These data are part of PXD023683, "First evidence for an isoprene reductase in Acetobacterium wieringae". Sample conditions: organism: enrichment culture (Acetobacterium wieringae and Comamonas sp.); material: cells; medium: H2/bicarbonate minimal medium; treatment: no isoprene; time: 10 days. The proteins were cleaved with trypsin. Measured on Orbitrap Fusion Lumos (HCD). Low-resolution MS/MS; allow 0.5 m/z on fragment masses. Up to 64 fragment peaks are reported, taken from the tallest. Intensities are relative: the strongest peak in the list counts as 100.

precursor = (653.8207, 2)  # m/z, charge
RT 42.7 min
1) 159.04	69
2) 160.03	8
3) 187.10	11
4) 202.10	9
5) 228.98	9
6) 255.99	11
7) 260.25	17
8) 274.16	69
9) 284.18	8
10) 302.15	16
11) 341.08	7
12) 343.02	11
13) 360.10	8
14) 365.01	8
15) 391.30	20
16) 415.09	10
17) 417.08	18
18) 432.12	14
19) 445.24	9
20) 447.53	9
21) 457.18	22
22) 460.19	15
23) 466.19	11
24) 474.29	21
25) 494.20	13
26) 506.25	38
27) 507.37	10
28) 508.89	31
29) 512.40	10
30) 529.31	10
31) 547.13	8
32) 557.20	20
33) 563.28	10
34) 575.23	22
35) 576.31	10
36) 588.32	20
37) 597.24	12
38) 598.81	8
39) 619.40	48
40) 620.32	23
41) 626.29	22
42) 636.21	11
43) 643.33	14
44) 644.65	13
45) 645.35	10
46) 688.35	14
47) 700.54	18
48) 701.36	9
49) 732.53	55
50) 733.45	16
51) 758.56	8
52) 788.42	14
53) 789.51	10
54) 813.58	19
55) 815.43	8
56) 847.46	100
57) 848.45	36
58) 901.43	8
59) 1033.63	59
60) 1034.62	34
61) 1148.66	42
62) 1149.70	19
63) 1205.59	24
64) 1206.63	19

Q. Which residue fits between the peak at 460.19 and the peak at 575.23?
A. The match is aspartate (D): gap 115.04, residue mass 115.03.

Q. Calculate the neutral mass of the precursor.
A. Mass (neutral) 1305.627 Da, computed as (m/z − 1.00728) × 2.

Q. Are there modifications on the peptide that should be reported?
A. Modifications to report: none.

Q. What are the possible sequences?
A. TGDWDLLDMIK
Conf.: almost certain, 99%
Could also be: none found

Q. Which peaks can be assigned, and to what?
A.
y2: 260.25
y3: 391.30
y4: 506.25
y5: 619.40
y6: 732.53
y7: 847.46
y8: 1033.63
y9: 1148.66
y10: 1205.59
b3: 274.16
b4: 460.19
b5: 575.23
b6: 688.35
b5-H2O: 557.20
a5: 547.13
y4 iso1: 507.37
b5 iso1: 576.31
y5 iso1: 620.32
y6 iso1: 733.45
y7 iso1: 848.45
y8 iso1: 1034.62
y9 iso1: 1149.70
y10 iso1: 1206.63

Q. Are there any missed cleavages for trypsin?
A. It has none.